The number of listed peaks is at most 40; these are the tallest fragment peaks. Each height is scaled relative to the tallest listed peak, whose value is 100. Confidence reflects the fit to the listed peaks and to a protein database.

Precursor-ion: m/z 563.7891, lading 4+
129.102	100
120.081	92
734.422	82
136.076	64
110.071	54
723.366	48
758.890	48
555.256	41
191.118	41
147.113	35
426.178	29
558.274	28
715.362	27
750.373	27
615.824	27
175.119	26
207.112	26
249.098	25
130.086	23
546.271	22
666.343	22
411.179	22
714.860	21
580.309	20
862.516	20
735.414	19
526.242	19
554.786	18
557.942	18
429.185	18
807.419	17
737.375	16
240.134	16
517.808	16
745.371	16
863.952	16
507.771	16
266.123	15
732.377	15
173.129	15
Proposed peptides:
* QHYPPLANTAC[+57.0215]HKPYVSLR, 99%
Molecular formula: C101H154N30O27S | Calculated mass: 2251.1320 Da | Matched intensity: 51% | Order taken from the database: Q1-H2, P5-L6, C11-H12, P14-L18
Identified fragments:
110.071  imm(H)
136.076  imm(Y)
175.119  y(1)
249.098  b(2)-NH3
266.123  b(2)
411.179  b(3)-H2O
429.185  b(3)
526.242  b(4)
580.309  y(9)(2+)
615.824  y(10)(2+)
666.343  y(11)(2+)
714.860  y(12)-NH3(2+)
715.362  y(12)-NH3(2+) M+1
723.366  y(12)(2+)
734.422  y(6)
750.373  y(13)-NH3(2+)
758.890  y(13)(2+)
807.419  b(7)
862.516  y(7)
863.952  y(15)(2+)

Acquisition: Sample details: run type: standard. The fragmentation method was HCD. Source: synthetic peptides.